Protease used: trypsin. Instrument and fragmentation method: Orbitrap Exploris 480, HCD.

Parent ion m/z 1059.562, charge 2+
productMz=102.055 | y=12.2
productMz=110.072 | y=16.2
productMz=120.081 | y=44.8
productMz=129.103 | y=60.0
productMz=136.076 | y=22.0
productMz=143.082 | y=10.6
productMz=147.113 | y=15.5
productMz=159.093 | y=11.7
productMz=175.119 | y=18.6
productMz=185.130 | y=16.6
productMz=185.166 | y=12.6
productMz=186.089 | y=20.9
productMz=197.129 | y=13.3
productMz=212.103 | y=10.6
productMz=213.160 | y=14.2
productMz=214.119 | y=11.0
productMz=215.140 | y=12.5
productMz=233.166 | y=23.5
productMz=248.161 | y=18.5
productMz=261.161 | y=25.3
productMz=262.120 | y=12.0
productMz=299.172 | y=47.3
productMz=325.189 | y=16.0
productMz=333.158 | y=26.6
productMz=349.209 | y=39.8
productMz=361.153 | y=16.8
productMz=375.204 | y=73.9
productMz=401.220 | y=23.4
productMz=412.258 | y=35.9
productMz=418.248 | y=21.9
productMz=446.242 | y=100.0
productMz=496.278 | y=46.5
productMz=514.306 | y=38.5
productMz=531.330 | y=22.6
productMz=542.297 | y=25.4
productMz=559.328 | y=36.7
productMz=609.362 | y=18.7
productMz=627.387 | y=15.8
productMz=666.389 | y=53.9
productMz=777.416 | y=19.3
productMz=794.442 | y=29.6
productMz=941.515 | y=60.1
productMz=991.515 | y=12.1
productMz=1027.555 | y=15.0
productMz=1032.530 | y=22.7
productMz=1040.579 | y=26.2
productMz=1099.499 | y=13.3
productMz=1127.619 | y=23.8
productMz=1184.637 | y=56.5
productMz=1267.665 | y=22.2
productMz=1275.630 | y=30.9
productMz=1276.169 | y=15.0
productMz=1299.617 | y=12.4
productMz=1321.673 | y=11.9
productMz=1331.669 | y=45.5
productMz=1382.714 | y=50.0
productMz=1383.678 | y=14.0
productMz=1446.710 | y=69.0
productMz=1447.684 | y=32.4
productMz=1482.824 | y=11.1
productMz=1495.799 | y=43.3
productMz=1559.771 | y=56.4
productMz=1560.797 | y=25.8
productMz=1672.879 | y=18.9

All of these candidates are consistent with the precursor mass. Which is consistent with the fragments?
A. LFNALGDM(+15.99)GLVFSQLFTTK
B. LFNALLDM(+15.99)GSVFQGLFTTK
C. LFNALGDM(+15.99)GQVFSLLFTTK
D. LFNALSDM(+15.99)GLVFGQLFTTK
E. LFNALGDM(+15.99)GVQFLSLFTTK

(B)

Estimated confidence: 99%
Peak labels: 446.242 b(4), 375.204 b(3), 1446.710 y(13), 941.515 y(8), 129.103 y(1)-H2O, 1184.637 y(11), 1559.771 y(14), 666.389 y(6), 299.172 int(NAL), 496.278 y(4), 1331.669 y(12), 120.081 Imm-F, 349.209 y(3), 559.328 b(5), 412.258 int(NALL), 794.442 y(7), 333.158 int(FNA), 1040.579 y(9), 542.297 b(5)-NH3, 261.161 b(2), 1127.619 y(10), 233.166 a(2), 531.330 a(5), 418.248 a(4), 186.089 int(NA), 777.416 y(7)-NH3, 1672.879 y(15), 609.362 y(5), 248.161 y(2), 185.130 int(AL), 147.113 y(1), 1027.555 p-CH4SO++, 262.120 int(FN)